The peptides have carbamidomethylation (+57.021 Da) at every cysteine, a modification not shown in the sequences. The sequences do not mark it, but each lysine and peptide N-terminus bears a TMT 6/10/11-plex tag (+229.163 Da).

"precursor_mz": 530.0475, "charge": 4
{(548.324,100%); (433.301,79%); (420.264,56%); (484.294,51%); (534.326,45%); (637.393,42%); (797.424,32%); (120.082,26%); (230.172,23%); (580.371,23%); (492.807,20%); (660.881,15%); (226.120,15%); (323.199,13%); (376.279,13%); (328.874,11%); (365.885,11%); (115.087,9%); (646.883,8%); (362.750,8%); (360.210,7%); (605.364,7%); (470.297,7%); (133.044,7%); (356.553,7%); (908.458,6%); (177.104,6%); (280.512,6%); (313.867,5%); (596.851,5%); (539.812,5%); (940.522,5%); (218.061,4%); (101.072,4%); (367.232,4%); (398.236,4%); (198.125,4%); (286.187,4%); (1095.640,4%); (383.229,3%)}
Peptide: HKDQQPQCGFGK [0.99]
Calculated mass: 2116.1456 Da; Precursor mass error: +7.2 ppm; Intensity explained: 80%; Bond coverage: 11 of 11; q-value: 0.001; Protein: Carbon monoxide dehydrogenase (Dhaf_3792, B8FRP8); Position in protein: 30-41; Taxon: Desulfitobacterium hafniense; Measured neutral mass: 2116.161 Da
Marked peaks:
376.279: y1
433.301: y2
580.371: y3
637.393: y4
797.424: y5
367.232: b1
362.750: b2++
420.264: b3++
280.512: b3+++
484.294: b4++
323.199: b4+++
1095.640: b5
548.324: b5++
365.885: b5+++
596.851: b6++
398.236: b6+++
660.881: b7++
908.458: y6-NH3
539.812: b5-NH3++
198.125: internal QP-CO
218.061: internal CG
226.120: internal QP
101.072: imm. Q
120.082: imm. F
133.044: imm. C(cam)
230.172: intact tag

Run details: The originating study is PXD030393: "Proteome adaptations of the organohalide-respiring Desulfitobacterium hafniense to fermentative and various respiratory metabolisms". The sample is from Desulfitobacterium hafniense DCB-2. Proteins were digested with trypsin. Acquisition: HCD on Orbitrap Fusion Lumos.